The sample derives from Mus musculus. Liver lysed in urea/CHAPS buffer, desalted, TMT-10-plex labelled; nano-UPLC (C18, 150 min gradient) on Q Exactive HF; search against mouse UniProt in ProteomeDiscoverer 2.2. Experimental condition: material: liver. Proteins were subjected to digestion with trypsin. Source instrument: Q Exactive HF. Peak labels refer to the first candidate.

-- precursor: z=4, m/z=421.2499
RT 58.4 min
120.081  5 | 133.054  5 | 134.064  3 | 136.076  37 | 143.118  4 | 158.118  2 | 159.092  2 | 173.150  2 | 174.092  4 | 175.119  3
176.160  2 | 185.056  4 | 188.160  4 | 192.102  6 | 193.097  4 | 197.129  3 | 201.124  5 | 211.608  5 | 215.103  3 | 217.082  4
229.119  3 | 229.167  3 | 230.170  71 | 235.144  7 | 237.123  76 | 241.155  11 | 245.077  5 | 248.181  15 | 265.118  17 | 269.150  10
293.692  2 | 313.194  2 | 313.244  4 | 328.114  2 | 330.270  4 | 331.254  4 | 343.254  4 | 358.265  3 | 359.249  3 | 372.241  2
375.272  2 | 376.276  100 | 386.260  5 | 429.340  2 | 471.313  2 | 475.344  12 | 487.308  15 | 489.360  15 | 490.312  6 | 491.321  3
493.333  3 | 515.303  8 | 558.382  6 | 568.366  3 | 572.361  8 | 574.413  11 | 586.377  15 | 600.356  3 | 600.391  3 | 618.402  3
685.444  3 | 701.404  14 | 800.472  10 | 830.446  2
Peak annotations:
376.28 → y1
237.12 → a2
230.17 → tag ion
136.08 → imm. Y
265.12 → b2
489.36 → y2
487.31 → internal EK(+229.16)
586.38 → y6-H2O^2
701.40 → internal EK(+229.16)VD
572.36 → internal K(+229.16)VD
245.08 → internal DE
201.12 → internal VE-CO
217.08 → internal DE-CO
618.40 → y3
358.27 → y1-H2O
359.25 → y1-NH3
229.12 → internal VE
600.39 → y3-H2O
215.10 → internal VD
685.44 → internal VEK(+229.16)V
Proposed peptide: TYVEK(+229.16)VDELK(+229.16)
Confidence: 55%